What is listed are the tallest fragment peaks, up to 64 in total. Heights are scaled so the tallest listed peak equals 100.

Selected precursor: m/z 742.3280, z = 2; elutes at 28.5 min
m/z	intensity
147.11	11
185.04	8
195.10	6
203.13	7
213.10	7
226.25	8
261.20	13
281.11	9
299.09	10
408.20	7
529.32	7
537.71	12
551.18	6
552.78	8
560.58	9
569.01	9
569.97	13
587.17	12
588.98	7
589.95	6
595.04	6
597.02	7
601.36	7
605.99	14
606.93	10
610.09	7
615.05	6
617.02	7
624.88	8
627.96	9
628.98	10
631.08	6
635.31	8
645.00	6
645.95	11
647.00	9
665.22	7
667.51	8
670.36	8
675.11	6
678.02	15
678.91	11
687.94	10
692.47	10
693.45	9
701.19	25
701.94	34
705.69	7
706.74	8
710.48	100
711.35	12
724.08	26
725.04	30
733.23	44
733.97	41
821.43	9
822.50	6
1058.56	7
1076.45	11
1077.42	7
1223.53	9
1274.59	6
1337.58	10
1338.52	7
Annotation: y1+ (147.11) | y2+ (261.20) | y3+ (408.20) | y5+ (665.22) | y6+ (821.43) | y8++ (569.97) | y10++ (678.02) | b8+ (1076.45) | b9+ (1223.53) | b10+ (1337.58) | b2-H2O+ (213.10) | b8-H2O+ (1058.56) | a2+ (203.13) | a5+ (635.31) | p-H2O++ (733.23) | y6+ isotope (822.50) | b8+ isotope (1077.42) | b10+ isotope (1338.52)
Suggested sequence: ETDW[Dioxidation]VRQEM[Oxidation]NK
Estimated confidence: 85%
Also possible: none of these (prob. 15%)
Modifications: dioxidation on W4 and oxidation on M9 | Mass error: +0.4 ppm | Residues the ladder does not order: T2-D3, W4-V5, Q7-E8

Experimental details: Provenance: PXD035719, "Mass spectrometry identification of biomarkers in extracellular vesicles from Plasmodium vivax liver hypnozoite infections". The sample: material: plasma extracellular vesicles. The proteins were cleaved with trypsin. Instrument: Orbitrap Fusion Lumos (fragmentation by HCD). Expect fragment mass errors of up to 0.5 m/z.